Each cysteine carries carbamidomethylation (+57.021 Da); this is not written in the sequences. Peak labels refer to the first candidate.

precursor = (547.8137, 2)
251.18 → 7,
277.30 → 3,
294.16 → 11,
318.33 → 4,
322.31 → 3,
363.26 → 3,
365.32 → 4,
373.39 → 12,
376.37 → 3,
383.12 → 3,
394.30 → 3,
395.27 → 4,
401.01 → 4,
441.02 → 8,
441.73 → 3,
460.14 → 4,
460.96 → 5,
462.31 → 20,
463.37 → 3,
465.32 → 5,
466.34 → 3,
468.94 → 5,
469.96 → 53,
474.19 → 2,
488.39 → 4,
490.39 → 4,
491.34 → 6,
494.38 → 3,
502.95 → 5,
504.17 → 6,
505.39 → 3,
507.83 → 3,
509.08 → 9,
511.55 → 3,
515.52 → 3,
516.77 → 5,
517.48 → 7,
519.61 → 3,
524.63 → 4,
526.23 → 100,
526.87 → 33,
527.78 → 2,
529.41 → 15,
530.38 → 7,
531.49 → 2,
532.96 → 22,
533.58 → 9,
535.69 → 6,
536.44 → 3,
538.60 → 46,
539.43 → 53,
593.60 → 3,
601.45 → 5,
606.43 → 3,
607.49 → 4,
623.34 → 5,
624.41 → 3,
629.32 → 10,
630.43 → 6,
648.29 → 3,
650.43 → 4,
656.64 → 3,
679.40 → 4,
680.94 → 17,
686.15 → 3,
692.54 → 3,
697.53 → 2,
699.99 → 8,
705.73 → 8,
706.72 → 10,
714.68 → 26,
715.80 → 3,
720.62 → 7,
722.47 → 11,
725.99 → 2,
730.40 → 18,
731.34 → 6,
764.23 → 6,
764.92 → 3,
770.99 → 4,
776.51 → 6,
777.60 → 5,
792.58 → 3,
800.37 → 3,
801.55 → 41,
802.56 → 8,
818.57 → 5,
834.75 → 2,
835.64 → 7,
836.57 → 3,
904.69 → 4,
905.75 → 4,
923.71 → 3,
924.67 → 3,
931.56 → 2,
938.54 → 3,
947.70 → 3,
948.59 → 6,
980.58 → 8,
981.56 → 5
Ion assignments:
373.39	y3+
488.39	y4+
601.45	y5+
730.40	y6+
801.55	y7+
938.54	y8+
469.96	y8++
294.16	b2+
365.32	b3+
494.38	b4+
607.49	b5+
722.47	b6+
835.64	b7+
948.59	b8+
538.60	parent-H2O++
731.34	y6+ 13C
802.56	y7+ 13C
836.57	b7+ 13C
Ranking:
1. [Carbamyl]-LHAELDILK (prob. 85%)
2. none of these (prob. 15%)
Modifications: carbamylation on the N-terminus | Elemental formula: C49H83N13O15 | Precursor error: -0.3 ppm | Bond coverage: 8 of 8 | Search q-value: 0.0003 | Protein match: 5-amino-6-(5-phospho-D-ribitylamino)uracil phosphatase YwtE (ywtE, P96741) | Residues: 117-125 | Protein's organism: Bacillus subtilis | Measured neutral mass: 1093.613 Da | Stretches of unproven order: none

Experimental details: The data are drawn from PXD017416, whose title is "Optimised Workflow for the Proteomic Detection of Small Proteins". This one is from Bacillus subtilis subsp. subtilis str. 168. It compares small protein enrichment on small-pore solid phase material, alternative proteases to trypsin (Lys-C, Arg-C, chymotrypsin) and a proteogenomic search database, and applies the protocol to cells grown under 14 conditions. Conditions of this sample: strain: 168 trp+; material: cells; extract: Lys-C digest; method: LTQ Orbitrap Elite, CID. Proteins were proteolysed with trypsin. The experiment used CID for fragmentation. MS2 resolution: low (0.5 m/z tolerance).